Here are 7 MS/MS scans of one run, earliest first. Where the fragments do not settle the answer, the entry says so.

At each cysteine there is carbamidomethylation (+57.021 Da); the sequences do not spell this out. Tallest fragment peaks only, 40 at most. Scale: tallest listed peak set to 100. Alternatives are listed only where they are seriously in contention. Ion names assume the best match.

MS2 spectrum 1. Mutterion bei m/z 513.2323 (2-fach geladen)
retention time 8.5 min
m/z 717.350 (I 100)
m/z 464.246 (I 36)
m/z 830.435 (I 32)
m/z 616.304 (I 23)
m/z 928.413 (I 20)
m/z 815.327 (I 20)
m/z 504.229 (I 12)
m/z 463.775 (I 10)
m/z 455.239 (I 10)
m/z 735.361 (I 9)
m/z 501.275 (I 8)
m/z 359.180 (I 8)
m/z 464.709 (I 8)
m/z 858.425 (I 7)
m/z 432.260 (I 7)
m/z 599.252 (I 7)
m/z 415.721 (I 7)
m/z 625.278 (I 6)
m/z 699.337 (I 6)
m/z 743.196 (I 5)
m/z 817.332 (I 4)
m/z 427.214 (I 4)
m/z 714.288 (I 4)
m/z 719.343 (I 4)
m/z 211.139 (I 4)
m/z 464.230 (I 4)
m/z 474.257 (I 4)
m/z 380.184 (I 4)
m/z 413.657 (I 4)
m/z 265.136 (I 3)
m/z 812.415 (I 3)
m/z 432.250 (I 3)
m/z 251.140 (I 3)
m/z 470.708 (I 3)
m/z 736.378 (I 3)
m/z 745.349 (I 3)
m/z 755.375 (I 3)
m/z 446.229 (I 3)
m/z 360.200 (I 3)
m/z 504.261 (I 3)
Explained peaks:
* 432.260 = y3
* 599.252 = y4
* 714.288 = y5
* 815.327 = y6
* 928.413 = y7
* 464.709 = y7²⁺
* 427.214 = b4
* 501.275 = y4-H3PO4
* 251.140 = y4-H3PO4²⁺
* 616.304 = y5-H3PO4
* 717.350 = y6-H3PO4
* 359.180 = y6-H3PO4²⁺
* 830.435 = y7-H3PO4
* 415.721 = y7-H3PO4²⁺
* 625.278 = b6-H3PO4
* 464.246 = prec-H3PO4²⁺
* 504.229 = prec-H2O²⁺
Proposed peptide: PLTDS(ph)EKR (high)

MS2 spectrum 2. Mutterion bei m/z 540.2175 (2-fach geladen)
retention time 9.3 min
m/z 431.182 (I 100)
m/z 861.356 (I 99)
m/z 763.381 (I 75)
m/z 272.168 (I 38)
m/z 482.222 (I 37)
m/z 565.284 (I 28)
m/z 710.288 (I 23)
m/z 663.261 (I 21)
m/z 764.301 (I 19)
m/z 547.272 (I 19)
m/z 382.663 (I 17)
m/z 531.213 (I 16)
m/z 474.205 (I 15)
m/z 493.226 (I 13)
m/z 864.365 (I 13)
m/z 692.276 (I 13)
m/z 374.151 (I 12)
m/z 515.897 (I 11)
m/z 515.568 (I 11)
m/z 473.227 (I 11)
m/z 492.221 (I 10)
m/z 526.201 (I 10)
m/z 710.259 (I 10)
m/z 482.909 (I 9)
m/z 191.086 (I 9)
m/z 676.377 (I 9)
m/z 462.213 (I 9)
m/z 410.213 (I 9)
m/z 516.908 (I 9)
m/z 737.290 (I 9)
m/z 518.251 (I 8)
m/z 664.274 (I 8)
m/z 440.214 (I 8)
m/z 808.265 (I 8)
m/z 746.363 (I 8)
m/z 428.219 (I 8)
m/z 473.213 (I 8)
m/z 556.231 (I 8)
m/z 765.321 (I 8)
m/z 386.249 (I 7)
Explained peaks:
* 272.168 = y2
* 526.201 = y4
* 663.261 = y5
* 764.301 = y6
* 382.663 = y6²⁺
* 861.356 = y7
* 431.182 = y7²⁺
* 808.265 = b7
* 428.219 = y4-H3PO4
* 565.284 = y5-H3PO4
* 374.151 = y6-NH3²⁺
* 763.381 = y7-H3PO4
* 710.288 = b7-H3PO4
* 191.086 = a2
* 531.213 = prec-H2O²⁺
Proposed peptide: SMPTHSS(ph)PR (fairly high)

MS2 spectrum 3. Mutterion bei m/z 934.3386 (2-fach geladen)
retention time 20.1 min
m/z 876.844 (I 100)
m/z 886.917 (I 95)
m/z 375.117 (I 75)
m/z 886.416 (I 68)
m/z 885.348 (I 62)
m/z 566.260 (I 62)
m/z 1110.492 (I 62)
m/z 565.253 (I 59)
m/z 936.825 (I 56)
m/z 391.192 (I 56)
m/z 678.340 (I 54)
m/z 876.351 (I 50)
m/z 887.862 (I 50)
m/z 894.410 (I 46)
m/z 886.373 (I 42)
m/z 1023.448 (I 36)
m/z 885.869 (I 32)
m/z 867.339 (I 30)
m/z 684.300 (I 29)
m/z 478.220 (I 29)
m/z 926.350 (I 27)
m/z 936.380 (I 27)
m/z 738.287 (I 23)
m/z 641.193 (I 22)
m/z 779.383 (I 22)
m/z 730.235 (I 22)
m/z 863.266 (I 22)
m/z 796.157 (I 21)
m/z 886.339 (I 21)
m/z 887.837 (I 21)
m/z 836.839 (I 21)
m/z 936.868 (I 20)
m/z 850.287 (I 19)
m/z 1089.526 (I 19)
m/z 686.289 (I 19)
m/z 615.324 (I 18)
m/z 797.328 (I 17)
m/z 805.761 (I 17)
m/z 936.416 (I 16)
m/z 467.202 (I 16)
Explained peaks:
* 391.192 = y3
* 478.220 = y4
* 565.253 = y5
* 678.340 = y6
* 779.383 = y7
* 894.410 = y8
* 1023.448 = y9
* 1110.492 = y10
* 375.117 = b4
* 738.287 = y13-H2O²⁺
* 885.348 = prec-H3PO4²⁺
Proposed peptide: SDGDSS(ph)ESEDTLSSSER (low) / SDGDS(ph)SESEDTLSSSER (low) / S(ph)DGDSSESEDTLSSSER (very low)
Too few site-determining ions to place the modification firmly.

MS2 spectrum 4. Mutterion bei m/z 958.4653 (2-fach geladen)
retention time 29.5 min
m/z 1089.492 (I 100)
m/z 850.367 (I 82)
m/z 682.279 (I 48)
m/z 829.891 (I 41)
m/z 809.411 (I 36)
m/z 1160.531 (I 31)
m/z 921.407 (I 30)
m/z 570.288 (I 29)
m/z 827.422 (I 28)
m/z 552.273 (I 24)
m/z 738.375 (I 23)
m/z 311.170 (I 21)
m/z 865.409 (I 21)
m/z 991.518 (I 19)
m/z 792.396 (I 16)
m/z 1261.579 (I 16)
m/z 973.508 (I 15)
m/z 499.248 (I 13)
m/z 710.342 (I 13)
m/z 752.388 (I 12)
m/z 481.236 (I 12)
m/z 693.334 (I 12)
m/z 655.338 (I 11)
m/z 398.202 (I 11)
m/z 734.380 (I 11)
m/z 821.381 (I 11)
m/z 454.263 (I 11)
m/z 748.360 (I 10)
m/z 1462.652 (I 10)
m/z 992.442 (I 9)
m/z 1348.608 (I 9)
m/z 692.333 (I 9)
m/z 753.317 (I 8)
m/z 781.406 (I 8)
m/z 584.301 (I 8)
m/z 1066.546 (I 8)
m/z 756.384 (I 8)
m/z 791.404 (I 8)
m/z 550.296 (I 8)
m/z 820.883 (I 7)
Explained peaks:
* 682.279 = y6
* 753.317 = y7
* 850.367 = y8
* 921.407 = y9
* 992.442 = y10
* 1089.492 = y11
* 1160.531 = y12
* 1261.579 = y13
* 1348.608 = y14
* 1462.652 = y15
* 829.891 = y17²⁺
* 865.409 = y18²⁺
* 454.263 = b5
* 655.338 = b7
* 756.384 = b8
* 827.422 = b9
* 1066.546 = b12
* 584.301 = y6-H3PO4
* 752.388 = y8-H3PO4
* 991.518 = y11-H3PO4
* 820.883 = y17-H2O²⁺
* 821.381 = y17-NH3²⁺
* 550.296 = b6-H2O
* 738.375 = b8-H2O
* 809.411 = b9-H2O
* 311.170 = int(PVN)
* 398.202 = int(PVNS)
* 499.248 = int(PVNST)
* 570.288 = int(PVNSTA)
Proposed peptide: VSAPVNSTAPAAPAPSSS(ph)PK (medium) / VSAPVNSTAPAAPAPSS(ph)SPK (very low) / VSAPVNSTAPAAPAPS(ph)SSPK (very low)
Too few site-determining ions to place the modification firmly.

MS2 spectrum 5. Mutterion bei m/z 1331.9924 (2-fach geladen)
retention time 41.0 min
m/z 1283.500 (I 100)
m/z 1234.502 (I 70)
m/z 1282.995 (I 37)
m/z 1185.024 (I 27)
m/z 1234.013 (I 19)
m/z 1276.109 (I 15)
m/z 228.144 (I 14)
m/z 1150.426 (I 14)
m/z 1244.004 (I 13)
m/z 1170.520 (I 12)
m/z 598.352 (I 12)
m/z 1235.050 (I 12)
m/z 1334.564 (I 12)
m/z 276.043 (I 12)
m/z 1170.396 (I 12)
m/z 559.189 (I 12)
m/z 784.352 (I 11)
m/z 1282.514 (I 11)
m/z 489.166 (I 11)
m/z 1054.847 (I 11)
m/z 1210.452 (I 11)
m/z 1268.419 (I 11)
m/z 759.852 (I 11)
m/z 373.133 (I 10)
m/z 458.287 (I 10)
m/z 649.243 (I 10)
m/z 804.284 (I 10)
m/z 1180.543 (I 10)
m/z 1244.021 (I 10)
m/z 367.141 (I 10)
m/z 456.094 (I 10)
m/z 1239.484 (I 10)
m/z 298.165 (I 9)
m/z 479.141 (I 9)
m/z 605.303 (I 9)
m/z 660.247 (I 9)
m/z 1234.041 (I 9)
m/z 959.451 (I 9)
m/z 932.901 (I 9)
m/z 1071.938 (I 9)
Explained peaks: none made
Proposed peptide: no peptide assigned

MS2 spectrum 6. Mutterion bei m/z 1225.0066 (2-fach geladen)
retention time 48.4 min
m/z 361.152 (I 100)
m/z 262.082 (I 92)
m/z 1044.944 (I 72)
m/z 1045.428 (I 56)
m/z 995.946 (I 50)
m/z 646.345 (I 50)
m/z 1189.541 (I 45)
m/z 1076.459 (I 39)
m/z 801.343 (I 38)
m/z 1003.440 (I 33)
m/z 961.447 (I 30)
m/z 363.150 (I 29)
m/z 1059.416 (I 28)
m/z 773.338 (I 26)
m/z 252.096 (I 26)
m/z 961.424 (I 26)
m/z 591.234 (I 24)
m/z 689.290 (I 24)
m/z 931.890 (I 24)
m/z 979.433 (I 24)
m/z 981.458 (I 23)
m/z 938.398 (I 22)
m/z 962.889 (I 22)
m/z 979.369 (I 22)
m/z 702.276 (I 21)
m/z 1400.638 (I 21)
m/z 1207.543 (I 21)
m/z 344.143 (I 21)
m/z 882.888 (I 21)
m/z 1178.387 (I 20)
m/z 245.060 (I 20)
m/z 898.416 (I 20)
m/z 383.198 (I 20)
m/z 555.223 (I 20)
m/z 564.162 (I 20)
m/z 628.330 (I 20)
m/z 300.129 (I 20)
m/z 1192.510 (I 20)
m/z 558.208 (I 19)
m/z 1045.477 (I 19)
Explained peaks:
* 646.345 = y5
* 1059.416 = y8
* 262.082 = b2
* 361.152 = b3
* 628.330 = y5-H2O
* 961.447 = y8-H3PO4
* 1076.459 = y9-H3PO4
* 1189.541 = y10-H3PO4
* 245.060 = b2-NH3
* 801.343 = b7-H2O
* 1192.510 = prec-CH4SO²⁺
* 344.143 = int(DEV)
* 702.276 = int(PETMNE)
Proposed peptide: M(ox)NVPETMNEVLDMS(ph)DDEVRK via the M+1 peak (fairly high)

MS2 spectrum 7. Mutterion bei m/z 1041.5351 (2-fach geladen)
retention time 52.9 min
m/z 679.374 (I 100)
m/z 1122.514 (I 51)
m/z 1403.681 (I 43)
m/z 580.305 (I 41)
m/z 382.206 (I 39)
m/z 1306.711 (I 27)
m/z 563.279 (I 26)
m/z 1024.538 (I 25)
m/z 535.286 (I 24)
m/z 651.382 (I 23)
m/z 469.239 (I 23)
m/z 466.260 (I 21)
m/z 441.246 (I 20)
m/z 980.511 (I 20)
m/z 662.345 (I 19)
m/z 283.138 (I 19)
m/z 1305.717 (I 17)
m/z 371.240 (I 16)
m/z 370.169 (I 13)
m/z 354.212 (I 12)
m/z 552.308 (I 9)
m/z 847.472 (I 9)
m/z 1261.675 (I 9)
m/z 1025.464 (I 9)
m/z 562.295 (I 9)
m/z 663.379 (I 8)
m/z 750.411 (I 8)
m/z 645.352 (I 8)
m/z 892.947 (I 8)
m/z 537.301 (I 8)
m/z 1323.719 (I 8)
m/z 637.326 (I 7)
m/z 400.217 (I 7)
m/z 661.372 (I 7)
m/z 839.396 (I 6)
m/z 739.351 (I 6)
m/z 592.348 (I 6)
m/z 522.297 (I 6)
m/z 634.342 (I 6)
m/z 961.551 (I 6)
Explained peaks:
* 371.240 = y3
* 839.396 = y7
* 1025.464 = y9
* 1122.514 = y10
* 1403.681 = y13
* 892.947 = y17²⁺
* 466.260 = b5
* 580.305 = b6
* 679.374 = b7
* 847.472 = b9
* 354.212 = y3-NH3
* 1024.538 = y10-H3PO4
* 1305.717 = y13-H3PO4
* 562.295 = b6-H2O
* 563.279 = b6-NH3
* 661.372 = b7-H2O
* 662.345 = b7-NH3
* 552.308 = a6
* 651.382 = a7
* 283.138 = int(PAN)
* 370.169 = int(SPAN)
* 382.206 = int(PANV)
* 1306.711 = y13-H3PO4 13C
Proposed peptide: PLSPANVPALPGETVTS(ph)PVR (medium) / PLSPANVPALPGET(ph)VTSPVR (very low)
Too few site-determining ions to place the modification firmly.

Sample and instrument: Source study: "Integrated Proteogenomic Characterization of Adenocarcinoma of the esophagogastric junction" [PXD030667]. Source organism: Homo sapiens. Tissue ground in liquid nitrogen, Triton X-100 lysis, TCA precipitation, trypsin digestion; IMAC phosphopeptide enrichment for phosphoproteome; nanoElute nanoLC on 25 cm C18 column, timsTOF Pro in PASEF mode. Protease for the digest: trypsin.